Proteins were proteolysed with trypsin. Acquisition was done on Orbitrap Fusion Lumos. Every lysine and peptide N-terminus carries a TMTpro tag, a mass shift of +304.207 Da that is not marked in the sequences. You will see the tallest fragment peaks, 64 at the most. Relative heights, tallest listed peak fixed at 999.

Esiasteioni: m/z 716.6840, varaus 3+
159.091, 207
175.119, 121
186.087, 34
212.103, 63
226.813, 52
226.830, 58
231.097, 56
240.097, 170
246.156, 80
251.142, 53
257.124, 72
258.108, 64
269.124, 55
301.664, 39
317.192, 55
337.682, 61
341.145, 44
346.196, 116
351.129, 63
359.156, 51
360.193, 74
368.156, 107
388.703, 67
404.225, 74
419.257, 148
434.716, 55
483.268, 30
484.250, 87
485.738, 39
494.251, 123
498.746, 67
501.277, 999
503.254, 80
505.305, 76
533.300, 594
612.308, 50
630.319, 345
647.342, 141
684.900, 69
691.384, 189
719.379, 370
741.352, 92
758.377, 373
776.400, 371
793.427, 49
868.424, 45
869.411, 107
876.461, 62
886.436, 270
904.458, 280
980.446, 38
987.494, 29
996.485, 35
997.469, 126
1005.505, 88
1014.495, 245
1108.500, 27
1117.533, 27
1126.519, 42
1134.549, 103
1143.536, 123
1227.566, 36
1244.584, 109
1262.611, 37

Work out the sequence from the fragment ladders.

Precursor (3+) at m/z 716.6840: neutral mass 2147.030 Da.

y-ion ladder, read starting at the C-terminus, from H2O plus a proton (19.018):
y1 175.119: +156.101 = R
y2 246.156: +71.037 = A
y3 317.192: +71.036 = A
y4 404.225: +87.033 = S
y5 501.277: +97.052 = P
y6 630.319: +129.042 = E
y7 758.377: +128.058 = Q
y8 886.436: +128.059 = Q
y9 1014.495: +128.059 = Q
y10 1143.536: +129.041 = E
y11 1244.584: +101.048 = T
The gap from the last y ion to the whole peptide (MH+) is 903.45, which corresponds to residues not identified by this step

b ladder, starting at 1.007 for a proton, read from the N-terminus:
b1 419.257: +418.250 = N with the terminal +304.21
b2 533.300: +114.043 = N
b3 719.379: +186.079 = W
b4 776.400: +57.021 = G
b5 904.458: +128.058 = Q
b6 1005.505: +101.047 = T
b7 1134.549: +129.044 = E
b8 1262.611: +128.062 = Q

The match is NNWGQTEQQQEPSAAR (calculated mass 2147.032 Da).

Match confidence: 99%
Annotation:
- 159.09: immonium W
- 175.12: y1
- 186.09: internal-GQ
- 231.10: internal-TE
- 240.10: internal-EQ-H2O
- 246.16: y2
- 251.14: y5++
- 257.12: internal-QQ
- 258.11: internal-EQ
- 317.19: y3
- 341.15: internal-QTE-H2O
- 359.16: internal-QTE
- 404.23: y4
- 419.26: b1
- 434.72: y8-H2O++
- 483.27: y5-H2O
- 484.25: y5-NH3
- 498.75: y9-H2O++
- 501.28: y5
- 505.31: a2
- 533.30: b2
- 612.31: y6-H2O
- 630.32: y6
- 691.38: a3
- 719.38: b3
- 741.35: y7-NH3
- 758.38: y7
- 776.40: b4
- 868.42: y8-H2O
- 869.41: y8-NH3
- 876.46: a5
- 886.44: y8
- 904.46: b5
- 987.49: b6-H2O
- 996.49: y9-H2O
- 997.47: y9-NH3
- 1005.51: b6
- 1014.50: y9
- 1126.52: y10-NH3
- 1134.55: b7
- 1143.54: y10
- 1227.57: y11-NH3
- 1244.58: y11
- 1262.61: b8